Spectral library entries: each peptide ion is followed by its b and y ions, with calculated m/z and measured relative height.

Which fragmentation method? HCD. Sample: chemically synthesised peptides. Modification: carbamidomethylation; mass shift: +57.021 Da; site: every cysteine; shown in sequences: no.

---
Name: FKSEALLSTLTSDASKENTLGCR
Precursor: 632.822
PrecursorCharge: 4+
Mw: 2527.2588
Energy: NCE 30
mz: [175.12, 276.17, 363.20, 392.17, 395.23, 489.25, 505.26, 532.76, 563.28, 568.28, 606.30, 625.79, 669.31, 676.37, 719.83, 720.35, 776.38, 789.45, 826.90, 849.39, 870.42, 876.48, 977.53, 1064.52, 1090.61]
rel_int: [46, 60, 35, 142, 73, 29, 97, 68, 68, 193, 50, 234, 531, 268, 1000, 792, 220, 123, 131, 129, 186, 50, 139, 45, 45]
assignment: ["y1", "b2", "b3", "y3", "b7++", "y8++", "y4", "y9++", "b5", "y10++", "y5", "y11++", "y12++", "b6", "y13++", "y6", "y14++", "b7", "y15++", "y7", "y16++", "b8", "b9", "y9", "b10"]

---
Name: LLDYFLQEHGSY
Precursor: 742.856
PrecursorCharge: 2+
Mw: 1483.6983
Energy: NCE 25
mz: [182.08, 227.18, 269.11, 326.13, 342.20, 417.19, 463.19, 490.73, 505.27, 572.26, 580.29, 592.24, 608.80, 629.77, 652.32, 652.33, 686.31, 720.29, 765.42, 833.38, 893.48, 980.45, 1022.52, 1143.51, 1159.58, 1216.60, 1258.54, 1303.63, 1371.62]
rel_int: [93, 819, 35, 22, 938, 4, 266, 30, 148, 46, 9, 209, 16, 37, 314, 314, 60, 363, 73, 555, 26, 573, 13, 337, 19, 13, 1000, 27, 114]
assignment: ["y1", "b2", "y2", "y3", "b3", "y7++", "y4", "y8++", "b4", "y9++", "b9++", "y5", "b10++", "y10++", "b11++", "b5", "y11++", "y6", "b6", "y7", "b7", "y8", "b8", "y9", "b9", "b10", "y10", "b11", "y11"]

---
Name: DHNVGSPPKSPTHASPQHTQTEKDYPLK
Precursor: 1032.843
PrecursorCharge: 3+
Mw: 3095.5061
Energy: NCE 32
mz: [147.11, 253.09, 357.25, 367.14, 466.20, 520.31, 523.23, 610.26, 680.35, 756.86, 792.90, 1195.61, 1222.63, 1231.59, 1244.14, 1287.65, 1316.16, 1365.70, 1584.80]
rel_int: [109, 1000, 487, 701, 448, 395, 195, 283, 123, 115, 219, 140, 240, 118, 808, 120, 327, 106, 125]
assignment: ["y1", "b2", "y3", "b3", "b4", "y4", "b5", "b6", "y11++", "b15++", "y13++", "y21++", "y10", "b23++", "y22++", "y23++", "y24++", "y25++", "y13"]

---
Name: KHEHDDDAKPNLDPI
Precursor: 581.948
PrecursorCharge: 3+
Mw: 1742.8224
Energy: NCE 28
mz: [132.10, 229.15, 266.16, 266.63, 324.15, 344.18, 381.66, 395.20, 439.18, 474.69, 532.26, 538.74, 587.27, 644.29, 647.29, 668.36, 675.32, 700.83, 739.84, 758.34, 762.32, 796.46, 806.87, 808.37, 867.49, 877.34, 948.38, 982.52, 1076.48, 1097.55]
rel_int: [10, 1000, 31, 8, 20, 44, 19, 22, 20, 18, 22, 14, 11, 20, 13, 10, 4, 68, 4, 562, 15, 5, 15, 18, 5, 25, 33, 3, 52, 2]
assignment: ["y1", "y2", "b2", "b4++", "b5++", "y3", "b6++", "b3", "b7++", "b8++", "b4", "b9++", "b10++", "b11++", "b5", "y6", "y12++", "b12++", "y13++", "b13++", "b6", "y7", "b14++", "y14++", "y8", "b7", "b8", "y9", "b9", "y10"]

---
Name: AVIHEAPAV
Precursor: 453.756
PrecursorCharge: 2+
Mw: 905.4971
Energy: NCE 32
mz: [118.09, 171.11, 189.12, 275.65, 284.20, 286.18, 311.17, 357.21, 359.70, 395.22, 421.26, 550.30, 621.34, 623.31, 718.39, 736.40, 789.43]
rel_int: [394, 50, 42, 18, 18, 117, 46, 7, 67, 5, 176, 449, 1000, 9, 99, 13, 205]
assignment: ["y1", "b2", "y2", "b5++", "b3", "y3", "b6++", "y4", "b7++", "b8++", "b4", "b5", "b6", "y6", "b7", "y7", "b8"]

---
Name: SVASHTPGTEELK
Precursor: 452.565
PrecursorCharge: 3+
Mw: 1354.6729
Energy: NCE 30
mz: [147.11, 187.11, 258.14, 260.20, 369.18, 387.21, 389.24, 506.26, 518.28, 549.77, 583.28, 585.29, 619.33, 634.83, 676.35, 773.40, 874.45]
rel_int: [108, 327, 19, 130, 47, 93, 20, 229, 22, 126, 30, 1000, 16, 55, 48, 501, 167]
assignment: ["y1", "b2", "b3", "y2", "b8++", "y7++", "y3", "y9++", "y4", "y10++", "b6", "y11++", "y5", "y12++", "y6", "y7", "y8"]

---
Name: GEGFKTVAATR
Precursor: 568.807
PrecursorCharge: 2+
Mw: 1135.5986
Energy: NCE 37
mz: [175.12, 187.07, 244.09, 276.17, 347.20, 373.73, 391.16, 418.24, 447.26, 475.77, 517.31, 519.26, 540.30, 618.36, 620.30, 719.37, 746.45, 790.41, 861.45, 893.52, 950.54, 962.49]
rel_int: [152, 234, 285, 106, 79, 102, 25, 259, 20, 83, 363, 14, 23, 1000, 32, 10, 399, 8, 7, 45, 108, 1]
assignment: ["y1", "b2", "b3", "y2", "y3", "y7++", "b4", "y4", "y8++", "y9++", "y5", "b5", "y10++", "y6", "b6", "b7", "y7", "b8", "b9", "y8", "y9", "b10"]

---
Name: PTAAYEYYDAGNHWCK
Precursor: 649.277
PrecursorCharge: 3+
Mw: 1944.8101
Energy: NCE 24
mz: [147.11, 199.11, 270.14, 307.14, 315.64, 341.18, 372.67, 401.18, 436.70, 493.22, 494.21, 504.25, 575.74, 630.28, 633.29, 657.27, 721.79, 727.30, 744.32, 796.35, 801.35, 803.33, 820.34, 838.84, 872.38, 874.36, 900.36, 924.89, 987.41, 1074.44, 1150.47, 1313.54, 1442.58]
rel_int: [142, 490, 178, 157, 41, 222, 33, 53, 390, 192, 113, 99, 121, 84, 259, 206, 214, 81, 47, 216, 208, 534, 44, 388, 216, 1000, 68, 660, 277, 101, 145, 85, 44]
assignment: ["y1", "b2", "b3", "y2", "y4++", "b4", "y5++", "y6++", "y7++", "y3", "y8++", "b5", "y9++", "y4", "b6", "y10++", "y11++", "b13++", "y5", "b7", "y6", "y12++", "b14++", "y13++", "y7", "y14++", "b15++", "y15++", "y8", "b9", "y9", "y10", "y11"]

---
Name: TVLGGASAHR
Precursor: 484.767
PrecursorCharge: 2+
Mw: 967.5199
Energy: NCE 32
mz: [175.12, 201.12, 271.15, 299.66, 312.18, 314.21, 328.17, 371.23, 383.21, 384.71, 434.24, 470.25, 541.28, 598.31, 655.33, 768.41, 867.48]
rel_int: [85, 519, 8, 49, 26, 28, 115, 9, 33, 248, 13, 119, 52, 211, 874, 1000, 6]
assignment: ["y1", "b2", "y5++", "y6++", "y2", "b3", "y7++", "b4", "y3", "y8++", "y9++", "y4", "y5", "y6", "y7", "y8", "y9"]

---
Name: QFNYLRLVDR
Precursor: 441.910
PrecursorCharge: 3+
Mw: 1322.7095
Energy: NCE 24
mz: [175.12, 195.11, 251.65, 276.13, 290.15, 329.70, 386.25, 389.21, 467.78, 502.30, 524.80, 575.31, 598.33]
rel_int: [168, 9, 12, 25, 110, 311, 604, 128, 612, 122, 1000, 11, 334]
assignment: ["y1", "y3++", "y4++", "b2", "y2", "y5++", "y6++", "y3", "y7++", "y4", "y8++", "b9++", "y9++"]